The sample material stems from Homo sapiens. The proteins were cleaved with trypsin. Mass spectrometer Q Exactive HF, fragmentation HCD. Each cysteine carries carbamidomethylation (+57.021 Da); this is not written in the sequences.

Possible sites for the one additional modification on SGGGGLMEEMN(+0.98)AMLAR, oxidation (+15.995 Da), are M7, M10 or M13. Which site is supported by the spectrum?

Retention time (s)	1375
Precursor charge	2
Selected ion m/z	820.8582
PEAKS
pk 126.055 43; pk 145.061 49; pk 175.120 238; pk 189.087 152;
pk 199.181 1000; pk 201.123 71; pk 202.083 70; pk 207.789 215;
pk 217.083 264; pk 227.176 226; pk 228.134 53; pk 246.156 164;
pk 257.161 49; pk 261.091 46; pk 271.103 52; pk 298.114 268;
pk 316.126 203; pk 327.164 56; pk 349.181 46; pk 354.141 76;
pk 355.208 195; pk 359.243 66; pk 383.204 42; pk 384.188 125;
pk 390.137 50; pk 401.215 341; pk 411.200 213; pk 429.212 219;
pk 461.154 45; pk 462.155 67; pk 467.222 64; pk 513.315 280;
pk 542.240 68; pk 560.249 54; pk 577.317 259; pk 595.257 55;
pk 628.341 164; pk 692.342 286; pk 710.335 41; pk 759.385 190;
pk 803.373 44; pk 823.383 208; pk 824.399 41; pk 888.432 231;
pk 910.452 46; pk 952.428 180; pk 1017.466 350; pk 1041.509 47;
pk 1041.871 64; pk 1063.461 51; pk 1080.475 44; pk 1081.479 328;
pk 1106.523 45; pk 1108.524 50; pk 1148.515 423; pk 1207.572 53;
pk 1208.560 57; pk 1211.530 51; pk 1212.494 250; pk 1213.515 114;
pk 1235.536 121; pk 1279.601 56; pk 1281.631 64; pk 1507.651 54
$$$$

The ions y5 at 577.317 and y6 at 692.342 fit M13 and not M10. The site that agrees with y5 at 577.317, y6 at 692.342 and y9 at 1081.479 is M13 and not M7. So it is M13: SGGGGLMEEMN(+0.98)AM(+15.99)LAR.

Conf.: high, 99%
What each peak is: 145.061 is b2, 175.120 is y1, 202.083 is b3, 228.134 is int(GGL), 246.156 is y2, 298.114 is b5-H2O, 316.126 is b5, 359.243 is y3, 390.137 is int(MEE), 401.215 is a6, 411.200 is b6-H2O, 429.212 is b6, 513.315 is y5-CH4SO, 542.240 is b7-H2O, 560.249 is b7, 577.317 is y5, 628.341 is y6-CH4SO, 692.342 is y6, 759.385 is y7-CH4SO, 823.383 is y7, 888.432 is y8-CH4SO, 952.428 is y8, 1017.466 is y9-CH4SO, 1063.461 is y9-H2O, 1081.479 is y9, 1148.515 is y10-CH4SO